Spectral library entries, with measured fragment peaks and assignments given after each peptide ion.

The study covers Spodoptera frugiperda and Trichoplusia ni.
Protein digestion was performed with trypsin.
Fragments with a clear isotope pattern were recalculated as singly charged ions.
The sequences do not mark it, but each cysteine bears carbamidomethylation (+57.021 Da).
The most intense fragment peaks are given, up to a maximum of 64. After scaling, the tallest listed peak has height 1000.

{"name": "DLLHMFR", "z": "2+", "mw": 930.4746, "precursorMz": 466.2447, "MZ": [120.0806, 149.1982, 157.8991, 175.1186, 197.3584, 197.9015, 201.1233, 214.7032, 229.1183, 251.1497, 258.0417, 262.7812, 322.1859, 363.0227, 433.0855, 453.2287, 590.2858, 703.3721, 798.0098], "intensity": [31, 52, 37, 51, 40, 39, 418, 42, 189, 55, 46, 44, 57, 221, 87, 394, 1000, 245, 51], "ann": ["imm F", "", "", "y1", "", "", "a2", "", "b2", "LH internal", "", "", "y2", "", "", "y3", "y4", "y5", ""]}
Confidence: 0.99

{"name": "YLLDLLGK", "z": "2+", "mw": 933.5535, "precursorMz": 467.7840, "MZ": [120.0811, 130.4335, 134.3964, 136.0648, 136.0760, 171.0795, 178.2068, 178.2402, 178.2626, 204.1349, 220.8033, 227.1810, 249.1603, 255.1461, 277.1535, 277.3726, 317.2182, 342.2015, 427.2923, 430.3016, 545.3295, 658.4134, 771.5044], "intensity": [31, 43, 37, 42, 1000, 42, 156, 128, 49, 275, 43, 40, 664, 80, 62, 42, 182, 256, 60, 84, 69, 650, 66], "ann": ["", "", "", "", "imm Y", "", "", "", "", "y2", "", "", "a2", "", "b2", "", "y3", "LLD internal", "", "y4", "y5", "y6", "y7"]}
Confidence: 0.99

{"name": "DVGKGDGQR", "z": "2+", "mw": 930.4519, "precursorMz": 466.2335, "MZ": [129.1027, 175.1197, 186.1232, 187.1081, 215.1024, 225.6741, 360.1996, 363.0263, 382.8713, 408.7222, 475.2321, 532.2475, 660.3394, 668.4896, 717.3639], "intensity": [339, 72, 71, 643, 69, 49, 233, 98, 51, 219, 50, 775, 86, 58, 1000], "ann": ["", "y1", "GK internal", "a2", "b2", "", "y3", "", "", "y8 2+", "y4", "y5", "y6", "", "y7"]}
Confidence: 0.99

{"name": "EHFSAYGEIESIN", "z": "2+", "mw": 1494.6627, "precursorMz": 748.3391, "MZ": [133.0609, 136.0756, 147.4222, 173.1287, 178.2112, 187.0721, 199.0714, 201.1242, 213.5629, 217.1348, 246.1460, 267.1091, 269.1332, 312.1553, 325.2961, 414.1785, 508.7079, 554.2365, 572.2464, 623.0488, 677.7275, 710.3159, 735.3094, 793.3380, 903.3513, 921.3795, 1006.4921, 1034.4659, 1035.4412, 1163.4965, 1232.5308, 1250.5444], "intensity": [244, 88, 85, 108, 195, 58, 88, 86, 53, 92, 62, 79, 52, 86, 56, 70, 59, 91, 77, 74, 76, 62, 99, 75, 112, 1000, 69, 207, 73, 158, 347, 121], "ann": ["y1", "imm Y", "", "SI-CO internal", "", "GE internal", "", "SI internal", "", "", "y2", "b2", "", "", "", "b3", "", "b5-H2O", "b5", "", "", "", "b6", "", "b8-H2O", "b8", "", "b9", "", "b10", "b11-H2O", "b11"]}
Confidence: 0.99

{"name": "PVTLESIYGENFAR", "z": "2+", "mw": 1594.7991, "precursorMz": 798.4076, "MZ": [136.0759, 159.1119, 163.3813, 169.1337, 175.1185, 187.1443, 197.1293, 215.1386, 263.1406, 280.1656, 298.1761, 367.2317, 383.2689, 396.1448, 411.2600, 507.2687, 512.3096, 540.3016, 609.3204, 667.6169, 693.3317, 827.4728, 856.3929, 857.4072, 941.4831, 969.4780, 976.5062, 1011.5458, 1056.5134, 1071.5674, 1167.5526, 1185.5537, 1280.6041, 1298.6478, 1399.6830, 1498.7689], "intensity": [21, 28, 22, 440, 30, 82, 259, 87, 110, 129, 281, 24, 27, 25, 36, 52, 29, 43, 31, 26, 234, 136, 448, 151, 30, 207, 44, 27, 774, 35, 39, 757, 35, 392, 1000, 47], "ann": ["imm Y", "", "", "a2", "y1", "TL-CO internal", "b2", "TL internal", "", "b3-H2O", "b3", "", "", "", "b4", "y4", "a5", "b5", "b6-H2O", "", "y6", "", "y7", "", "", "y8", "", "", "y9", "", "y10-H2O", "y10", "", "y11", "y12", "y13"]}
Confidence: 0.99

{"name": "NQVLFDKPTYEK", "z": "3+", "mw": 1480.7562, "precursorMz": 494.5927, "MZ": [120.0807, 120.7777, 129.1021, 130.0864, 132.0769, 147.1127, 150.4987, 167.5987, 175.1190, 185.1651, 209.0561, 213.1600, 222.7072, 226.0828, 226.1185, 233.1637, 239.9546, 243.1091, 263.1035, 266.1138, 272.5941, 280.1292, 342.1778, 439.2192, 483.2487, 491.2204, 527.3325, 610.3318, 617.3632, 619.3060, 637.3203, 643.2947, 674.2808, 765.4174, 879.3831, 880.4357, 881.4222, 1027.5085, 1140.5938], "intensity": [175, 30, 462, 92, 204, 217, 36, 40, 42, 197, 51, 62, 42, 222, 86, 90, 46, 219, 91, 82, 49, 149, 58, 63, 64, 51, 97, 47, 61, 54, 790, 82, 48, 213, 152, 248, 90, 1000, 779], "ann": ["imm F", "", "y1-H2O", "y1-NH3", "", "y1", "", "", "", "VL-CO internal", "", "VL internal", "", "b2-NH3", "", "", "", "b2", "FD internal", "", "", "", "b3", "y3", "", "", "", "", "", "y5-H2O", "y5", "", "", "y6", "", "y7", "", "y8", "y9"]}
Confidence: 0.99